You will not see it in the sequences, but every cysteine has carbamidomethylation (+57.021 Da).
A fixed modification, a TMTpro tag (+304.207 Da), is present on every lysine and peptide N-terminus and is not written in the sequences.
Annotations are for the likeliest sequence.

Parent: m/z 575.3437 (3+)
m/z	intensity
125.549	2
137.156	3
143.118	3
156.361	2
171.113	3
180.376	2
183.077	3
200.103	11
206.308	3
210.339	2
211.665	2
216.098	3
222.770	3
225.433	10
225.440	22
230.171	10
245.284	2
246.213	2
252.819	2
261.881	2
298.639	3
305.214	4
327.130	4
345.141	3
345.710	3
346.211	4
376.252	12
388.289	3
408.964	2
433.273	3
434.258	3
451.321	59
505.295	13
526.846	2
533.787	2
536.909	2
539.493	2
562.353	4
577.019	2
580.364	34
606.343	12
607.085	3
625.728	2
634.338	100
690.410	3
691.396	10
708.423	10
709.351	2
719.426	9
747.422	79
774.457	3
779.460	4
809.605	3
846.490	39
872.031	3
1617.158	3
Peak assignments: 451.321 [y1 +K], 580.364 [y2 +E], 708.423 [y3 +Q], 779.460 [y4 +A], 376.252 [b1 +A], 505.295 [b2 +E], 634.338 [b3 +E], 747.422 [b4 +I], 846.490 [b5 +V], 562.353 [y2-H2O], 690.410 [y3-H2O], 691.396 [y3-NH3], 345.710 [y3-H2O^2], 606.343 [a3], 719.426 [a4], 143.118 [internal-VA-CO], 171.113 [internal-VA], 200.103 [internal-AQ], 305.214 [cleaved tag]
Possible sequences:
#1 AEEIVVAQEK (99%)
Elemental formula: C64[13C]14H132N14[15N]4O24
Mass error: +4.6 ppm
Bonds covered: 9 of 9

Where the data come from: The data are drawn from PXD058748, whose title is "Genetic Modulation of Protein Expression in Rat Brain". Sample organism: Rattus norvegicus. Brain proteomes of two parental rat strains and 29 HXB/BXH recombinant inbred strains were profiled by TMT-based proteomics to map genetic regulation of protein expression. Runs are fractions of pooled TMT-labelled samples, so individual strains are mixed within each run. Sample details: material: whole brain. The peptides result from digestion with trypsin. Fragment spectra were generated by HCD and measured on Orbitrap Fusion.